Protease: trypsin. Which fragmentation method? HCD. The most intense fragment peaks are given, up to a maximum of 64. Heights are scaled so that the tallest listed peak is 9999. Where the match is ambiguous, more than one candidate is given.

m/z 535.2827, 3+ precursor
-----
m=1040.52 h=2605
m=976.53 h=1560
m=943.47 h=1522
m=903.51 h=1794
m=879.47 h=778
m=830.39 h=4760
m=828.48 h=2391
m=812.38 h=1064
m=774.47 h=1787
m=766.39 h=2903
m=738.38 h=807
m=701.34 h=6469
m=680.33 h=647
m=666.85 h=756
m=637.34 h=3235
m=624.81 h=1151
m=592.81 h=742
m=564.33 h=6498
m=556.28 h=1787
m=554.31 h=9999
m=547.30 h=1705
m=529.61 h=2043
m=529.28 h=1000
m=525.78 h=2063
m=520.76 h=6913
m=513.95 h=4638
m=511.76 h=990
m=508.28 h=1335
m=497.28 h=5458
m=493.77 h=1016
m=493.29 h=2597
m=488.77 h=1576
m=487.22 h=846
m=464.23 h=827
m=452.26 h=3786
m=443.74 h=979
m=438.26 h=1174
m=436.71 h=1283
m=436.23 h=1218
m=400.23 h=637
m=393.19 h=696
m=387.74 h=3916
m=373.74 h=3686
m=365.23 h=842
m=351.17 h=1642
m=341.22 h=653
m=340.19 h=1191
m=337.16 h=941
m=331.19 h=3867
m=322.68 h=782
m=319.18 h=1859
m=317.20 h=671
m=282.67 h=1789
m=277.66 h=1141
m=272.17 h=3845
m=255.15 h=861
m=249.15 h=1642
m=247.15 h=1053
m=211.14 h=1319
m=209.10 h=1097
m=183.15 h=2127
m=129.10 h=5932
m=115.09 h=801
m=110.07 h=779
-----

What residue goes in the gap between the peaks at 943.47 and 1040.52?
It works out to 97.05, which fits proline (P) (residue mass 97.05).

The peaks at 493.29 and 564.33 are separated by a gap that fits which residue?
They sit 71.04 apart, and that matches alanine (A) (residue mass 71.04).

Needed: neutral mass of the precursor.
Mass (neutral) 1602.826 Da, computed as (m/z − 1.00728) × 3.

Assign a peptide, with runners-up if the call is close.
KVQHAPLEM(ox)GPQPR, firm, 99%

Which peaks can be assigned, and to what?
m/z 554.31: y5
m/z 520.76: y9^2
m/z 564.33: b5
m/z 701.34: y6
m/z 497.28: y4
m/z 830.39: y7
m/z 513.95: precursor-CH4SO^3
m/z 387.74: b7^2
m/z 331.19: b6^2
m/z 272.17: y2
m/z 452.26: b8^2
m/z 637.34: y6-CH4SO
m/z 766.39: y7-CH4SO
m/z 1040.52: y9
m/z 493.29: b4
m/z 525.78: b9^2
m/z 529.61: precursor-NH3^3
m/z 319.18: y6-CH4SO^2
m/z 903.51: b8
m/z 282.67: b5^2
m/z 556.28: y10^2
m/z 774.47: b7
m/z 547.30: b5-NH3
m/z 249.15: y4^2
m/z 351.17: y6^2
m/z 488.77: y9-CH4SO^2
m/z 976.53: y9-CH4SO
m/z 943.47: y8
m/z 211.14: b2-NH3
m/z 436.23: int VQHA
m/z 340.19: int PLE
m/z 624.81: y11^2
m/z 277.66: y5^2
m/z 209.10: int HA
m/z 812.38: y7-H2O
m/z 247.15: b4^2
m/z 529.28: precursor-H2O^3
m/z 511.76: y9-H2O^2
m/z 443.74: b8-NH3^2
m/z 337.16: int QHA
m/z 255.15: y2-NH3
m/z 487.22: int PLEM(ox)
m/z 738.38: y13^2
m/z 322.68: b6-NH3^2
m/z 110.07: immonium H
m/z 879.47: y8-CH4SO
m/z 666.85: b12^2
m/z 592.81: y11-CH4SO^2
m/z 680.33: y12-NH3^2
m/z 400.23: y3

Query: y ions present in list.
y2, y3, y4, y5, y6, y7, y8, y9, y10, y11 and y13.

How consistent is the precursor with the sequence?
The computed m/z is 535.2840; the error is therefore -2.4 ppm.

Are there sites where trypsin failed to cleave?
1, namely after K1.

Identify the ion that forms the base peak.
m/z 554.31 is assigned as y5, that is, the last 5 residues (GPQPR), charge 1+.